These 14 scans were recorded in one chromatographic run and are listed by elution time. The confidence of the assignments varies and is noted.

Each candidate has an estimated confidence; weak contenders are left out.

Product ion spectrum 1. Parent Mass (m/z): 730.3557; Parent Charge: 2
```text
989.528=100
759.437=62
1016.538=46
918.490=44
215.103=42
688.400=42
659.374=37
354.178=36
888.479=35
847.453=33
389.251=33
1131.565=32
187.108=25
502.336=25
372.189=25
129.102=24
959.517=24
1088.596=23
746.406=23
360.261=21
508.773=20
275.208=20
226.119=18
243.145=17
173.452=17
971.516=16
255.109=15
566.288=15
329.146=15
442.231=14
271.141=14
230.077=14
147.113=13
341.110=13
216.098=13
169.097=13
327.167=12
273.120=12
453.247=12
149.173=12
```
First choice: VDNN[Deamidated]GAEAGEINKK
Confidence: secure
Annotation:
ion	m/z
y1	147.11
y2	275.21
y3	389.25
y4	502.34
y6	688.40
y7	759.44
y8	888.48
y9	959.52
y10	1016.54
y10++	508.77
y11	1131.57
y11++	566.29
b2	215.10
b3	329.15
y1-H2O	129.10
a2	187.11
int DN	230.08
int NK	243.15

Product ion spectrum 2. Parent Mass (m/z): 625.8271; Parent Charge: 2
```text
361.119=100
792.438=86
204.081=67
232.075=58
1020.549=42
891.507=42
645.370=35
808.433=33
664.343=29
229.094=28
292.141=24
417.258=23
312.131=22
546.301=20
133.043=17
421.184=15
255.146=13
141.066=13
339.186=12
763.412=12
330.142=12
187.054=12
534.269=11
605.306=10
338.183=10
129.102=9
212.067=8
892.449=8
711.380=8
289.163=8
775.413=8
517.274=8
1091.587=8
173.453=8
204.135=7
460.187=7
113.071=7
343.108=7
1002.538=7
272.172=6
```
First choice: NNTIPH[Carbamidomethyl]EIAGK
Confidence: outside chance
Annotation:
ion	m/z
y2	204.14
y6	711.38
y7	808.43
b2	229.09
b3	330.14
y1-H2O	129.10
b2-NH3	212.07
b3-H2O	312.13

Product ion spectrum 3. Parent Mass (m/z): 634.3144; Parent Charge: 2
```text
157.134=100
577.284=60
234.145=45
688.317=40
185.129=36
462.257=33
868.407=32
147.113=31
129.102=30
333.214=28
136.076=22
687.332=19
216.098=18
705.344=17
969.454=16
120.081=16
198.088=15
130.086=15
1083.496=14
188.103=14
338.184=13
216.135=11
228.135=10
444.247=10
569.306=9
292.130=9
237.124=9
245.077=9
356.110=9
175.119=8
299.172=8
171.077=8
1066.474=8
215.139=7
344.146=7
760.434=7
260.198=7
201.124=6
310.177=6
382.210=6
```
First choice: ALNTYQN[Deamidated]EVSK
Confidence: secure
Annotation:
ion	m/z
y1	147.11
y2	234.15
y3	333.21
y4	462.26
y5	577.28
y6	705.34
y7	868.41
y8	969.45
y9	1083.50
b2	185.13
b3	299.17
y1-H2O	129.10
y1-NH3	130.09
y2-H2O	216.14
y4-H2O	444.25
y6-H2O	687.33
y6-NH3	688.32
y9-NH3	1066.47
b4-H2O	382.21
a2	157.13
int NT-CO	188.10
int NT-H2O	198.09
int NT	216.10
int LN	228.14
int N[Deamidated]E	245.08
int YQ	292.13
int N[Deamidated]EV	344.15
immonium Y	136.08

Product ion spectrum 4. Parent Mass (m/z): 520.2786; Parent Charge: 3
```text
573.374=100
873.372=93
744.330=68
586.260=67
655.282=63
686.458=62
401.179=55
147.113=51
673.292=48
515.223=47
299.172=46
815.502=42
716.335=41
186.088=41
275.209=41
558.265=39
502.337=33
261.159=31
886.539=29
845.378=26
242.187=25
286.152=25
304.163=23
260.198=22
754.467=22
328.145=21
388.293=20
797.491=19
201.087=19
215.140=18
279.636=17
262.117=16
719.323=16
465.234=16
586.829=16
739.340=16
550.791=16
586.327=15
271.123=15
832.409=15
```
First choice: ERN[Deamidated]NASAEIANLKK
Confidence: favoured
Runners-up: ERNN[Deamidated]ASAEIANLKK [outside chance]
Annotation, taking the likeliest candidate:
ion	m/z
y1	147.11
y2	275.21
y3	388.29
y4	502.34
y5	573.37
y6	686.46
y7	815.50
y8	886.54
b2	286.15
b3	401.18
b4	515.22
b5	586.26
b6	673.29
b7	744.33
b8	873.37
y7-H2O	797.49
b6-H2O	655.28
b6-H2O++	328.15
a5	558.27
a7	716.34
a8	845.38
int NA	186.09
int AE	201.09
int LK	242.19
int IAN	299.17

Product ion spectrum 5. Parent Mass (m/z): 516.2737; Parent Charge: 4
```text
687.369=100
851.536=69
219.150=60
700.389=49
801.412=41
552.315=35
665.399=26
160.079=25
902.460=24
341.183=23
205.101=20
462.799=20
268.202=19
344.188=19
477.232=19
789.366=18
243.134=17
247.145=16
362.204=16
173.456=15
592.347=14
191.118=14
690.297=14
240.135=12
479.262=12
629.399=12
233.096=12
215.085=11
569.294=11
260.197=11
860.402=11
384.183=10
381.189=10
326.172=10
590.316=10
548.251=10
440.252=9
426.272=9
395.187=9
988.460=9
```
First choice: VFAGAEHSHVAQKPN[Deamidated]KVEL
Confidence: uncertain
Annotation:
ion	m/z
y6	700.39
b2	247.15
y2-H2O	243.13
a2	219.15

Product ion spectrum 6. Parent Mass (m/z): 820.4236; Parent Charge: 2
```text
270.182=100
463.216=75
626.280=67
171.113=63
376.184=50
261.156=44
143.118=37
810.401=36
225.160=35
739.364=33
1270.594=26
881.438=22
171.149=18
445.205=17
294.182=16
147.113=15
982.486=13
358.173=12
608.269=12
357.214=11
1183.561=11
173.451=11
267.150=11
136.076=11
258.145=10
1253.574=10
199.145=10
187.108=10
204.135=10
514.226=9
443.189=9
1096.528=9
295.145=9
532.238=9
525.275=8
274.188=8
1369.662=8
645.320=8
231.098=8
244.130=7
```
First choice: GLVVSSNTAALYSN[Deamidated]GGK isolated at M+1
Confidence: outside chance
Annotation:
ion	m/z
y1	147.11
y2	204.14
y3	261.16
y4	376.18
y5	463.22
y6	626.28
y7	739.36
y8	810.40
y9	881.44
y10	982.49
y11	1096.53
y12	1183.56
y13	1270.59
y14	1369.66
b2	171.11
b3	270.18
y2-NH3	187.11
y3-NH3	244.13
y4-H2O	358.17
y5-H2O	445.21
y6-H2O	608.27
y13-NH3	1253.57
a2	143.12
int VV-CO	171.15
int VV	199.15
int TAAL	357.21
immonium Y	136.08

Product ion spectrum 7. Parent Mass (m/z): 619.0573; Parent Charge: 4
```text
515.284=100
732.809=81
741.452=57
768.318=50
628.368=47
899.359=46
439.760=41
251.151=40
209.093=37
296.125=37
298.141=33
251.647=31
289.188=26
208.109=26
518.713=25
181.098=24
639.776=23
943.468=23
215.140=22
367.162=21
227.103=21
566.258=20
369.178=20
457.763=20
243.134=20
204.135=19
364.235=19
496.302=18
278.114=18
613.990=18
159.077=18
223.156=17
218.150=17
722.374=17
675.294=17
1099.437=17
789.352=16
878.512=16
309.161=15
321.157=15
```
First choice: QPSAAESDMHLEADIHLLPEAAK
Confidence: probable
Annotation:
ion	m/z
y2	218.15
y3	289.19
y5	515.28
y6	628.37
y7	741.45
y8	878.51
y8++	439.76
y9++	496.30
b2-H2O	208.11
b2-NH3	209.09
b3-NH3	296.13
b4-NH3	367.16
b6-H2O	566.26
b8-H2O	768.32
b9-H2O	899.36
b10-H2O++	518.71
b12-H2O++	639.78
b13-H2O++	675.29
b14-H2O++	732.81
b15-H2O++	789.35
int SA	159.08
int LE-CO	215.14
int HL-CO	223.16
int PE	227.10
int LE	243.13
int HL	251.15
int PEA	298.14
int IHL	364.24
int PEAA	369.18

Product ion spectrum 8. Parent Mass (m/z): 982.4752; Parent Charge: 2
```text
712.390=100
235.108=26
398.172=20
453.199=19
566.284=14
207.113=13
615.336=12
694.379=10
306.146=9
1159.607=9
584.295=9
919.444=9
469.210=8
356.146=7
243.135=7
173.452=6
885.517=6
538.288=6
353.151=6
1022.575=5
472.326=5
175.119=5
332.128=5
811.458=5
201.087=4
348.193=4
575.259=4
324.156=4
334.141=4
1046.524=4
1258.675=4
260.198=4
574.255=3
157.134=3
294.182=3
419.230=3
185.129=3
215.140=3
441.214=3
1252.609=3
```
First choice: YAYAIEYDYVPPEEIK isolated at M+1
Confidence: secure
Annotation:
ion	m/z
y2	260.20
y5	615.34
y6	712.39
y7	811.46
y10	1252.61
b2	235.11
b3	398.17
b4	469.21
y6-H2O	694.38
a2	207.11
a4	441.21
int AI-CO	157.13
int AI	185.13
int IE-CO	215.14
int IE	243.14
int VPP	294.18
int AYA	306.15
int PPE	324.16
int YAI	348.19
int PEE	356.15
int AYAI	419.23
int PPEE	453.20
int PPEEI	566.28

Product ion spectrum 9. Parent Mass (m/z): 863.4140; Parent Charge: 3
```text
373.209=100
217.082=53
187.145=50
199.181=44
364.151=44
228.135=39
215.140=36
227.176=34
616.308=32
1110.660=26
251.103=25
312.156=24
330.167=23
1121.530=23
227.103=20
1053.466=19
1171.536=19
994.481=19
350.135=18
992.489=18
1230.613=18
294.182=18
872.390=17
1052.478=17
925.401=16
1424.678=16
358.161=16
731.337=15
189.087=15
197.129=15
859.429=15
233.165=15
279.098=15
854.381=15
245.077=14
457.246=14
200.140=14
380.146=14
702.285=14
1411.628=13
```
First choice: ITDYADELLEGHEEIKDGWPEK isolated at M+1
Confidence: probable
Annotation:
ion	m/z
y3	373.21
y5	616.31
y6	731.34
y7	859.43
y10	1230.61
y12	1424.68
b2	215.14
b3	330.17
b2-H2O	197.13
b3-H2O	312.16
a2	187.15
int DYA	350.14
int DEL	358.16
int TDY	380.15

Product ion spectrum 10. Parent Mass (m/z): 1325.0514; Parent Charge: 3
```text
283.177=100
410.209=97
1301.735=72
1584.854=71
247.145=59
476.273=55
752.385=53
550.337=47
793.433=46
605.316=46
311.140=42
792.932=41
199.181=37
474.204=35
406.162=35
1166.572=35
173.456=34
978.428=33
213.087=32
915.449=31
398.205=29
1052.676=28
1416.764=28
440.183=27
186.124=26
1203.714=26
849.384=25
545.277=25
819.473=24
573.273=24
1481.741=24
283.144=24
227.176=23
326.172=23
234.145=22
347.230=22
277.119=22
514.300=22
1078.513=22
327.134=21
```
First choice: LIGTPGKPVAPATPSVNVFDTPDIPAN[Deamidated]GQSFAQRPIIGK isolated at M+1
Confidence: uncertain
Annotation:
ion	m/z
y12	1301.74
y13	1416.76
y15	1584.85
y15++	792.93
b2	227.18
b13	1203.71
y2-H2O	186.12
a2	199.18
int PGK	283.18
int PDI	326.17
int PSVN	398.21
int PGKPVA	550.34
y15++ isotope	793.43

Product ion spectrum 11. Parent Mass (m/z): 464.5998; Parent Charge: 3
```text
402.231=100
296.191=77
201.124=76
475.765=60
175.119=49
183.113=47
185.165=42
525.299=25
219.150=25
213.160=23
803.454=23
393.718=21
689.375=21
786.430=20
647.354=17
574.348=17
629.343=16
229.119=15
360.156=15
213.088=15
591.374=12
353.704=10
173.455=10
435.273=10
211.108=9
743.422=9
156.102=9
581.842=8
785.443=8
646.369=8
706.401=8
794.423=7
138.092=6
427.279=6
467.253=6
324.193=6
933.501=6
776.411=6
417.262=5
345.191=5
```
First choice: EVIVFPDFIRR isolated at M+1
Confidence: secure
Annotation:
ion	m/z
y1	175.12
y4	591.37
y4++	296.19
y5	706.40
y5++	353.70
y6	803.45
y6++	402.23
y7++	475.77
y8++	525.30
y9++	581.84
b2	229.12
y3-NH3	427.28
y4-NH3	574.35
y5-NH3	689.38
y5-NH3++	345.19
y6-H2O	785.44
y6-NH3	786.43
y6-NH3++	393.72
y7-NH3	933.50
y7-NH3++	467.25
b2-H2O	211.11
b3-H2O	324.19
a2	201.12
int VI-CO	185.17
int PD	213.09
int VI	213.16
int FPD	360.16
int FIR	417.26
int PDFIR	629.34

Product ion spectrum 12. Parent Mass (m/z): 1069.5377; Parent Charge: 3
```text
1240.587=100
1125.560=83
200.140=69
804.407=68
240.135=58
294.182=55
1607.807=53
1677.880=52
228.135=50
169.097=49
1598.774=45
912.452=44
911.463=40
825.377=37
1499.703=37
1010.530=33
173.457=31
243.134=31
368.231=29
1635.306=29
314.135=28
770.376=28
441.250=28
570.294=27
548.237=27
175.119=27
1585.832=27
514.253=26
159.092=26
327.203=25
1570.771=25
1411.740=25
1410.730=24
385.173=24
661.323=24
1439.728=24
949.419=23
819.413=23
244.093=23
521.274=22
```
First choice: APTDYLLHVDSETGVPAAKDGGVAAAEEFFK isolated at M+1
Confidence: probable
Annotation:
ion	m/z
y2	294.18
y3	441.25
y4	570.29
y6	770.38
y8	912.45
y12	1240.59
y14	1439.73
y16	1607.81
y16++	804.41
b2	169.10
b4	385.17
b5	548.24
b6	661.32
b8	911.46
b9	1010.53
b10	1125.56
b14	1499.70
b15	1598.77
a15	1570.77
int AK	200.14
int GVA	228.14
int PAA	240.14
int PTD	314.14
int PAAK	368.23

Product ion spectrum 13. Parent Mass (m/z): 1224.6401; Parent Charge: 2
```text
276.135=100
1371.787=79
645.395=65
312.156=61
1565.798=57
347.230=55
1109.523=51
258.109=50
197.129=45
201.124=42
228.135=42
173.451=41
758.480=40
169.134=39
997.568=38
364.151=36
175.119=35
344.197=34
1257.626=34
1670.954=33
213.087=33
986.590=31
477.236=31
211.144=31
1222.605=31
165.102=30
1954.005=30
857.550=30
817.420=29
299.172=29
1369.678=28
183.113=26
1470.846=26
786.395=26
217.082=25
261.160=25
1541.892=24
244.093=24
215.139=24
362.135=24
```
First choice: GAEYSN[Deamidated]GVGAAVGTNLEVINALSLK
Confidence: uncertain
Runners-up: GAEYSNGVGAAVGTNLEVINALSLK isolated at M+1 [outside chance]
Annotation, taking the likeliest candidate:
ion	m/z
y3	347.23
y6	645.40
y7	758.48
y8	857.55
y9	986.59
y13	1371.79
y14	1470.85
y15	1541.89
b3	258.11
int VGA	228.14
int INA	299.17
int AEY	364.15

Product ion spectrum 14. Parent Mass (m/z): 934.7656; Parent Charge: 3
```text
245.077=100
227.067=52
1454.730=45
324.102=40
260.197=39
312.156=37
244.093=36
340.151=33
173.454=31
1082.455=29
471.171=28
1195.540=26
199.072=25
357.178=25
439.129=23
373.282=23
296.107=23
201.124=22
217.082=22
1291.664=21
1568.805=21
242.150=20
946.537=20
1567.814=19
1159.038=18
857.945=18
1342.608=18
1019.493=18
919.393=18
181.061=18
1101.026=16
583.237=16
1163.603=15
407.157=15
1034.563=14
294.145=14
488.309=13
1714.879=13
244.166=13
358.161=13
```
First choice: EDIQDYC[Carbamidomethyl]YFLYQENRFEDLLK isolated at M+1
Confidence: secure
Annotation:
ion	m/z
y2	260.20
y3	373.28
y4	488.31
y8	1034.56
y9	1163.60
y10	1291.66
y11	1454.73
y12	1567.81
y13	1714.88
y13++	857.95
y15++	1019.49
y16++	1101.03
b2	245.08
b3	358.16
b2-H2O	227.07
b3-H2O	340.15
b5-H2O	583.24
a2	217.08
int IQ	242.15
int QD	244.09
int YC[Carbamidomethyl]-CO	296.11
int YC[Carbamidomethyl]	324.10
int DIQ	357.18
int QDY	407.16
int DYC[Carbamidomethyl]	439.13
int C[Carbamidomethyl]YF	471.17
y12 isotope	1568.81

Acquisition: Species sampled: Fusobacterium nucleatum subsp. nucleatum ATCC 23726. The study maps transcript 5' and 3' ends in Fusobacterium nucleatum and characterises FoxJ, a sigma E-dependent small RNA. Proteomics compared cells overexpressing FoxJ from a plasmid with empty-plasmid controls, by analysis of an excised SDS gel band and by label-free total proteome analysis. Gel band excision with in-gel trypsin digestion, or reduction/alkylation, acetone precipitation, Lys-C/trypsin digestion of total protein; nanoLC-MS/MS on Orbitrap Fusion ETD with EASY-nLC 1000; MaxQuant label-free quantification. Conditions of this sample: strain: ATCC 23726; material: cells; genome: NZ_CP028109.1. Digestion of the proteins employed trypsin. Run on Orbitrap Fusion, fragmented with HCD.